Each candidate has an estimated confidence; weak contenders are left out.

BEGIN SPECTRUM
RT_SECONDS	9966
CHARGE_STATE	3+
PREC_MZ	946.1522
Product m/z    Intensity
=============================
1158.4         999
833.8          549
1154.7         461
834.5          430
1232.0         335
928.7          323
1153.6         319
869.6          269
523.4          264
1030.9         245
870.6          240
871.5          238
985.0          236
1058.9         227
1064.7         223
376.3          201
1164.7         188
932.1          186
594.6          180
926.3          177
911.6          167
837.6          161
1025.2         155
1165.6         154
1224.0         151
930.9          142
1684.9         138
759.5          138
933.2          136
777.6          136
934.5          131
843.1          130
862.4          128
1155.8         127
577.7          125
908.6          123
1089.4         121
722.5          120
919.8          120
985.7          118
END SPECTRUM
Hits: {"[TMT6plex]-IVDDC[Carbamidomethyl]GGAFTM[Oxidation]GTIGGGIFQAFK[TMT6plex]": "90%"}
Formula: C121[13C]8H200N28[15N]2O37S2; Precursor mass error: +0.2 ppm; Matched intensity: 27%; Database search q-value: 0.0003; Organism: Mus musculus; Observed mass: 2835.435 Da; Residues whose order the peaks leave open: I1-F9, T10-I14, G15-I18, Q20-A21
Assigned peaks: 376.3 y1, 523.4 y2, 722.5 y4, 869.6 y5, 1153.6 y9, 577.7 y9^2, 1164.7 b9, 985.0 b18^2, 833.8 b14-18^2, 1165.6 b9 M+1

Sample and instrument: Sampled organism(s): Mus musculus. Experimental condition: strain: NIH3T3; material: cell lysate; extract: biotinylated 20(S)-hydroxycholesterol probe pulldown; method: TMT6plex labelling, real-time search. The proteins had been digested by trypsin. MS/MS fragmentation: CID. The fragment scans are low resolution (about ±0.5 m/z).